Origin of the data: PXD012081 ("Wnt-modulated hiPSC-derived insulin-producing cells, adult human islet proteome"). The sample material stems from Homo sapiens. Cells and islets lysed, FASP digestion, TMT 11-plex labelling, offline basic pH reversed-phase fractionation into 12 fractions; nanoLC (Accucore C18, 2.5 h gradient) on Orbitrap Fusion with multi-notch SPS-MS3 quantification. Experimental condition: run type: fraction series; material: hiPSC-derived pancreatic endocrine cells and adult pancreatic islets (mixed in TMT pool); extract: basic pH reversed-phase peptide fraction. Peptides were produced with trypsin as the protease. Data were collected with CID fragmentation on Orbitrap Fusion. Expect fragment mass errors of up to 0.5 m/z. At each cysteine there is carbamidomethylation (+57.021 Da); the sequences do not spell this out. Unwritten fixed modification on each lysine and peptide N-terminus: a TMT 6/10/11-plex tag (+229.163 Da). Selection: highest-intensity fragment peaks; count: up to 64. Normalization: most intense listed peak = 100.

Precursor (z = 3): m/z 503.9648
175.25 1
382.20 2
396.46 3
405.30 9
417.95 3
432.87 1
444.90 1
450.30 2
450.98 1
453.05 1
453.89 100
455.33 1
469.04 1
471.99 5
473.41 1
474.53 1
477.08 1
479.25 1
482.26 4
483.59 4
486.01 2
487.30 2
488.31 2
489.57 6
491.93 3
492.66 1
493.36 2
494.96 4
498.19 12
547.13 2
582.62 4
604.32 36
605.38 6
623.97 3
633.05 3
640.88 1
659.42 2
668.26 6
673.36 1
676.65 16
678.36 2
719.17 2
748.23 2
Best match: KGFN(+0.98)SVATAR 95%
Modifications: deamidation on N4 | Monoisotopic mass: 1508.8717 Da | Matched intensity: 65% | Protein: Epoxide hydrolase 1 (EPHX1, P07099) | Protein positions: 197-206 | Organism: Homo sapiens | Residues whose order the peaks leave open: K1-F3, S5-A7
Labelled peaks: 453.89 = b4^2+, 604.32 = y6, 498.19 = precursor-H2O^3+, 605.38 = y6 iso1, 668.26 = b9^2+, 582.62 = b7^2+, 623.97 = b8-H2O^2+, 633.05 = b8^2+, 396.46 = b3^2+